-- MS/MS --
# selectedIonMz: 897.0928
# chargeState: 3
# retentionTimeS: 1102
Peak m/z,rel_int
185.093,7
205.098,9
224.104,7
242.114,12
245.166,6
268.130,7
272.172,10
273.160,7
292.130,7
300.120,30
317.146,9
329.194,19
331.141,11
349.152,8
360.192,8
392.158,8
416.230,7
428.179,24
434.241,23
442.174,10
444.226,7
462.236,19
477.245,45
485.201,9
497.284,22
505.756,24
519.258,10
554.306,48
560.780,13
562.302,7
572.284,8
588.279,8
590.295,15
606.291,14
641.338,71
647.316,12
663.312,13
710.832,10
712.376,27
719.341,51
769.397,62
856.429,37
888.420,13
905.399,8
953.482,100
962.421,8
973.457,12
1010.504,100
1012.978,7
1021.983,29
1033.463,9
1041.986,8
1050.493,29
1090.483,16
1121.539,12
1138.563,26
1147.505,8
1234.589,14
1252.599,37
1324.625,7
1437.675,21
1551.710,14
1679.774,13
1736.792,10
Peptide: GFSGLQGPP(ox)GPPGSP(ox)GEQGPSGASGPAGPR - leaning
Measured neutral mass: 2688.257 Da
What each peak is:
int(PS) 185.093
b2 205.098
int(PGS-H2O) 224.104
int(PGS) 242.114
int(GPP(ox)) 268.130
y2 272.172
b3 292.130
int(P(ox)GE) 300.120
y3 329.194
b4-H2O 331.141
b4 349.152
int(P(ox)GEQ) 428.179
a5 434.241
b5-H2O 444.226
b5 462.236
y11++ 477.245
int(P(ox)GEQG) 485.201
y5 497.284
y12++ 505.756
int(PP(ox)GPPG) 519.258
y6 554.306
y13-H2O++ 560.780
a6 562.302
b6-H2O 572.284
b6 590.295
y7 641.338
b7 647.316
y16-NH3++ 710.832
y8 712.376
y16++ 719.341
y9 769.397
y10 856.429
y20++ 888.420
y11 953.482
y22++ 973.457
y12 1010.504
y23-H2O++ 1012.978
y23++ 1021.983
y24-NH3++ 1041.986
y24++ 1050.493
y13-NH3 1121.539
y13 1138.563
b14-H2O 1234.589
b14 1252.599
y15 1324.625
y16 1437.675
b17 1551.710
b18 1679.774
b19 1736.792

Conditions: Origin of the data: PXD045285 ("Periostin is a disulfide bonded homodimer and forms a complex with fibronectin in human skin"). Sample origin: Homo sapiens. Recorded for this sample: material: skin; fraction: upper gel band. The proteins had been digested by trypsin. Peptides were fragmented with HCD and the spectra were recorded on Orbitrap Eclipse.